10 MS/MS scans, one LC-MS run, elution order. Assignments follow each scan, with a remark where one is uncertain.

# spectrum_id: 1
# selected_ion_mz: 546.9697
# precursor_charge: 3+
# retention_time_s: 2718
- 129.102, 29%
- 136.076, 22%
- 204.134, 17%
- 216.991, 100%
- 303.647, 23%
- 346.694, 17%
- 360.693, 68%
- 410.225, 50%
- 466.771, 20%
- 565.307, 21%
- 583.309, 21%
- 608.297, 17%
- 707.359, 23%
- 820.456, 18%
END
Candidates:
1. RVEPTHVLVAFDAGK (90%)
Chemical formula: C74H119N21O21; From protein: DNA polymerase I (polA, A0AAX1K1A8); Residues the ladder does not order: R1-T5, A10-A13, G14-K15
Fragment matches:
- 129.102: y1-H2O
- 204.134: y2
- 360.693: b6++
- 410.225: b7++
- 466.771: b8++
- 565.307: b5-H2O
- 583.309: b5
- 608.297: y6
- 707.359: y7
- 820.456: y8

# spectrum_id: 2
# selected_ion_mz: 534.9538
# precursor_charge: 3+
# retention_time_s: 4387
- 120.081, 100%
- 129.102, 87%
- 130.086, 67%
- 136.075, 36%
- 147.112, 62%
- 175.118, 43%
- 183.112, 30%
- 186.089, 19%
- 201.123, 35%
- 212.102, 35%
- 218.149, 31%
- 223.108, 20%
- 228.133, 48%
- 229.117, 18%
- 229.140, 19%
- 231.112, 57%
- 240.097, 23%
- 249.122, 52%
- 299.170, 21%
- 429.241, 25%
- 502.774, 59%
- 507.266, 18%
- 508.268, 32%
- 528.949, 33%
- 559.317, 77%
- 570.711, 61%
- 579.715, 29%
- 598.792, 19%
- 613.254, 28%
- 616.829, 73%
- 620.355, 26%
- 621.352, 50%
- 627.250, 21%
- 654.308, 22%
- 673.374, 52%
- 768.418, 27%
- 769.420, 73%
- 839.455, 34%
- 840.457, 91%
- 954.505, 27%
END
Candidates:
1. QELDLFAC[+57.0215]VRPVR (99%)
Chemical formula: C70H115N21O20S; From protein: Isocitrate dehydrogenase [NADP] (icd, Q59940); Residues the ladder does not order: Q1-E2, A7-V12
Fragment matches:
- 120.081: immonium F
- 175.118: y1
- 240.097: b2-H2O
- 429.241: y7++
- 502.774: y8++
- 528.949: parent-H2O+++
- 559.317: y9++
- 616.829: y10++
- 673.374: y11++

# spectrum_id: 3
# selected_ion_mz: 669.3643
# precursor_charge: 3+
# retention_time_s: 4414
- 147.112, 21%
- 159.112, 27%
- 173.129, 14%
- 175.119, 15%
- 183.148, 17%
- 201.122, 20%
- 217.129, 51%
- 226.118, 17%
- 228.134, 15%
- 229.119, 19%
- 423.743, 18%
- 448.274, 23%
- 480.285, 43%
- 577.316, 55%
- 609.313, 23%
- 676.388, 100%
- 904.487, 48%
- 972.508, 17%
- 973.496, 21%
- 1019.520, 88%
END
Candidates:
1. AGVKDKQFLDDIVETSLK (90%)
Chemical formula: C89H148N22O30; From protein: Phosphate import ATP-binding protein PstB 2 (pstB2, Q8DU23); Residues the ladder does not order: A1-V3, K4-L9, T15-L17
Fragment matches:
- 147.112: y1
- 173.129: int(SL-CO)
- 201.122: int(SL)
- 228.134: b3
- 229.119: int(LD)
- 448.274: y4
- 577.316: y5
- 609.313: b11++
- 676.388: y6
- 904.487: y8
- 1019.520: y9

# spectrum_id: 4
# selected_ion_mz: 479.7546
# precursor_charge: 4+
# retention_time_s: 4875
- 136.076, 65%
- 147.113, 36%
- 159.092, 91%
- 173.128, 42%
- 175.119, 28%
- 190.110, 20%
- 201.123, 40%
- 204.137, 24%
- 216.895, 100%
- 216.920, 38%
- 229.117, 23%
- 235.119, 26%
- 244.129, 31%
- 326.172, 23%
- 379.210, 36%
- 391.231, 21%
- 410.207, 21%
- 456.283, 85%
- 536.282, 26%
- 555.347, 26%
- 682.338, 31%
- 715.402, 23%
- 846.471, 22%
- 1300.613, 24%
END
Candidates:
1. KDIVVTAWSPHWMFAK (90%)
Chemical formula: C92H134N22O21S; From protein: ABC transporter permease/substrate binding protein (IGS65_002940, A0AAX1K4T5); Residues the ladder does not order: K1-D2, I3-V4, T6-P10, W12-A15
Fragment matches:
- 147.113: y1
- 159.092: immonium W
- 201.123: y2-NH3
- 244.129: b2
- 410.207: y6++
- 456.283: b4
- 555.347: b5
- 682.338: y5

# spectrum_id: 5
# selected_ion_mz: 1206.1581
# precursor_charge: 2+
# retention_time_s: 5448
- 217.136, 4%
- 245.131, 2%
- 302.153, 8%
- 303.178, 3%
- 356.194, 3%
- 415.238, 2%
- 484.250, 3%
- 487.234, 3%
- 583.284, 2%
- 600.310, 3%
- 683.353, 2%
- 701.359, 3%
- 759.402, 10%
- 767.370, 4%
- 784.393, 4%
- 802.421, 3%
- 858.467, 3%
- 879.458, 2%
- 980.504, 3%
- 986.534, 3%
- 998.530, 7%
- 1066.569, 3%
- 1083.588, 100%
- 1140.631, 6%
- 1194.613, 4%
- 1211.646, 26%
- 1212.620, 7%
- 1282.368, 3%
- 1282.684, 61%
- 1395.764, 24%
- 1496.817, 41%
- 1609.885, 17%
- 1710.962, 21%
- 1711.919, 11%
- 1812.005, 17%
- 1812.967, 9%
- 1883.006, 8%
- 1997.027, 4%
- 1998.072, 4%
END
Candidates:
1. MIGLNATTLTIAQPQVQTNIQR (99%)
Chemical formula: C103H179N31O33S; Residues the ladder does not order: Q17-I20, Q21-R22
Fragment matches:
- 217.136: a2
- 245.131: b2
- 302.153: b3
- 303.178: y2
- 356.194: int(QVQ)
- 415.238: b4
- 583.284: b6-NH3
- 600.310: b6
- 683.353: b7-H2O
- 701.359: b7
- 759.402: y6
- 784.393: b8-H2O
- 802.421: b8
- 858.467: y7
- 986.534: y8
- 998.530: b10-H2O
- 1066.569: y9-NH3
- 1083.588: y9
- 1140.631: y21++
- 1194.613: y10-NH3
- 1211.646: y10
- 1282.684: y11
- 1395.764: y12
- 1496.817: y13
- 1609.885: y14
- 1710.962: y15
- 1812.005: y16
- 1883.006: y17

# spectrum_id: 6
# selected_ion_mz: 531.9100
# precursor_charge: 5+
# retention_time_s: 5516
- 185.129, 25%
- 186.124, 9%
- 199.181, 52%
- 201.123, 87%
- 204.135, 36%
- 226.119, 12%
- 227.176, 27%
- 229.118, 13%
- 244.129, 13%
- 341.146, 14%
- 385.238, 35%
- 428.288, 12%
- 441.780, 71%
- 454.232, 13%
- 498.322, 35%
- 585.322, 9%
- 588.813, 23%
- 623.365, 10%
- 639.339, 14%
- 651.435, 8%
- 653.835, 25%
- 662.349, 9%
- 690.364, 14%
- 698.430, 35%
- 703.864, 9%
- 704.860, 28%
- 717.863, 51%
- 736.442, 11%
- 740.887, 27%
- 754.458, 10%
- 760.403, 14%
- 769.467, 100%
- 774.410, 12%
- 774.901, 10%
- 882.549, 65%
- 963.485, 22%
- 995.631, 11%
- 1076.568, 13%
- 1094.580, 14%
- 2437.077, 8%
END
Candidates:
1. DLDKITTGLHPDQLIILAARPAVGK (90%)
Chemical formula: C119H203N33O35; From protein: Replicative DNA helicase (dnaB, A0AAX1K1S2); Residues the ladder does not order: D1-L2, D3-I5, T6-H10, P11-D12, A19-V23, G24-K25
Fragment matches:
- 185.129: int(LA)
- 186.124: y2-H2O
- 199.181: int(LI-CO)
- 201.123: a2
- 204.135: y2
- 227.176: int(LI)
- 229.118: b2
- 244.129: int(DK)
- 341.146: int(PDQ)
- 385.238: y8++
- 441.780: y9++
- 454.232: b4-H2O
- 498.322: y10++
- 585.322: b5
- 653.835: b12++
- 698.430: y7
- 717.863: b13++
- 769.467: y8
- 774.410: b14++
- 882.549: y9
- 995.631: y10
- 1076.568: b10-H2O
- 1094.580: b10

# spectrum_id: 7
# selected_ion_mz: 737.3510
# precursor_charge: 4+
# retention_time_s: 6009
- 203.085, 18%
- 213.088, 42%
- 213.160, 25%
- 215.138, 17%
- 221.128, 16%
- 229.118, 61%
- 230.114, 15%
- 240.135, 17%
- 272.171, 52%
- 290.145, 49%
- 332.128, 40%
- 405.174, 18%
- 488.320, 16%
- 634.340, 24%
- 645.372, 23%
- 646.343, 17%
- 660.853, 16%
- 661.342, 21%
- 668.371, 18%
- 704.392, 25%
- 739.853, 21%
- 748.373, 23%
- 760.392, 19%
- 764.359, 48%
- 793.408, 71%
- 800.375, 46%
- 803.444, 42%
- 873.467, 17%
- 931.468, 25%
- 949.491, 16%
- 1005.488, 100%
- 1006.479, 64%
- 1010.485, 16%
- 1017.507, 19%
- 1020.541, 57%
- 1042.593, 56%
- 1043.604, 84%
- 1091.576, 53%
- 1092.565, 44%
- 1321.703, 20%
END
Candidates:
1. DIVKDNDASQYETFTQAFIDLKNDR (90%)
Chemical formula: C128H196N34O46; From protein: Amino acid ABC transporter substrate-binding protein (IGS65_002410, A0AAX1K3R8); Residues the ladder does not order: D1-I2, V3-D7, A8-F14, T15-Q16, L21-N23, D24-R25
Fragment matches:
- 229.118: b2
- 290.145: y2
- 645.372: y5
- 660.853: y11++
- 760.392: y6
- 800.375: b7
- 873.467: y7
- 1020.541: y8
- 1091.576: y9

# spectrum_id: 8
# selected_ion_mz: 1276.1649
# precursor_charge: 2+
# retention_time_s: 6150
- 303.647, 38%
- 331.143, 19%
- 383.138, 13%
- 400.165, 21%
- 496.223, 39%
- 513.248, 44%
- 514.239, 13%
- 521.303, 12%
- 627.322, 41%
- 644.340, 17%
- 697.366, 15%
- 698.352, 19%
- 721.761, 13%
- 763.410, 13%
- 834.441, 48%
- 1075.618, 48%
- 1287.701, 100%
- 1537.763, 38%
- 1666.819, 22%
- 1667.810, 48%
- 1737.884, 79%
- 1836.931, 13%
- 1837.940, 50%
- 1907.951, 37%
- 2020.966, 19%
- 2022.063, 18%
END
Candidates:
1. QMASILAVAESYPDLKANQNFLK (90%)
Chemical formula: C114H183N29O35S; From protein: LemA family protein (lemA, Q93D94); Residues the ladder does not order: Q1-A3, S4-L6, S11-Y12, P13-D14, L15-K16, N18-Q19, N20-K23
Fragment matches:
- 331.143: b3
- 400.165: b4-H2O
- 513.248: b5-H2O
- 514.239: b5-NH3
- 521.303: y4
- 627.322: b6-NH3
- 644.340: b6
- 697.366: b7-H2O
- 698.352: b7-NH3
- 763.410: y6
- 834.441: y7
- 1075.618: y9
- 1287.701: y11
- 1537.763: y13
- 1666.819: y14
- 1737.884: y15
- 1836.931: y16
- 1907.951: y17

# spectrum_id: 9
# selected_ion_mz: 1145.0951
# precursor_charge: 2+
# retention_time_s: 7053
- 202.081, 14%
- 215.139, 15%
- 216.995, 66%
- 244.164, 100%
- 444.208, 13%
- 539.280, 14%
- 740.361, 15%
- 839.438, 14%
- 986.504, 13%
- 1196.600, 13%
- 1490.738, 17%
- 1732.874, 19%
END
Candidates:
1. ELSNLGFDAFVNEHLVFIPK (60%)
Fragment matches:
- 202.081: int(SN)
- 215.139: a2
- 244.164: y2
- 444.208: b4
- 539.280: b5-H2O
- 1732.874: y15

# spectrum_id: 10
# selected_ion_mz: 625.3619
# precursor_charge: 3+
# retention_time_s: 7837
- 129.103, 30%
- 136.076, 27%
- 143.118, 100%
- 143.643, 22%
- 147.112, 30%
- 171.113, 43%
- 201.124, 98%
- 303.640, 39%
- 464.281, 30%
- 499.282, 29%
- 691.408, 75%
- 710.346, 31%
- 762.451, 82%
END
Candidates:
1. GLATGVIGTAATVAGAVFAVK (90%)
Chemical formula: C85H144N22O25; From protein: DUF3042 family protein (IGS65_001280, A0AAX1K322); Residues the ladder does not order: G1-L2, A3-V6, I7-V13, G15-V17, F18-V20
Fragment matches:
- 143.118: a2
- 147.112: y1
- 171.113: b2
- 201.124: int(TV)
- 464.281: y4
- 499.282: b6
- 691.408: y7
- 762.451: y8

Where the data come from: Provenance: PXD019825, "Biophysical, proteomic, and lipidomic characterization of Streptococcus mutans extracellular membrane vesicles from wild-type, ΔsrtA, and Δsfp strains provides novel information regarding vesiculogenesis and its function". The sample material stems from Streptococcus mutans serotype C. Bligh and Dyer protein extraction, trypsin/Lys-C digestion, nanoLC on C18 with a 260 min gradient, Q Exactive HF Orbitrap, label-free, data-dependent acquisition. Recorded for this sample: material: cytoplasmic membrane; medium: Terleckyj defined medium; genotype: srtA deletion. The proteins had been digested by trypsin. Acquisition instrument: Q Exactive HF.